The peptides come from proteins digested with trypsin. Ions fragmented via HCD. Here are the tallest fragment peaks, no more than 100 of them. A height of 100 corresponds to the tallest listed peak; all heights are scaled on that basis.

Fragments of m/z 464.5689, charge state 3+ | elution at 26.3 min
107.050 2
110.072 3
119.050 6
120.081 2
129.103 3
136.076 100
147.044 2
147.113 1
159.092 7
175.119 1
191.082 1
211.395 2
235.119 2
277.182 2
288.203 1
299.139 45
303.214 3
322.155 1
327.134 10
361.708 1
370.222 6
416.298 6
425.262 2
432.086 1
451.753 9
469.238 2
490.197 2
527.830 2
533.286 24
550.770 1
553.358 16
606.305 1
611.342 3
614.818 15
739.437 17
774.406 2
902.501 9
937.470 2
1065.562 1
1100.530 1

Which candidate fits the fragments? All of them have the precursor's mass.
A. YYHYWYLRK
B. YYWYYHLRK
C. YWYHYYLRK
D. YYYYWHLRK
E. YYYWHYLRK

D.

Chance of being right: 0.99
Fragment assignments:
  147.113 y1 +K
  303.214 y2 +R
  416.298 y3 +L
  553.358 y4 +H
  277.182 y4(2+)
  739.437 y5 +W
  370.222 y5(2+)
  902.501 y6 +Y
  451.753 y6(2+)
  1065.562 y7 +Y
  533.286 y7(2+)
  614.818 y8(2+) +Y
  327.134 b2 +YY
  490.197 b3 +Y
  129.103 y1-H2O
  361.708 y5-NH3(2+)
  606.305 y8-NH3(2+)
  299.139 a2
  110.072 imm H
  136.076 imm Y
  159.092 imm W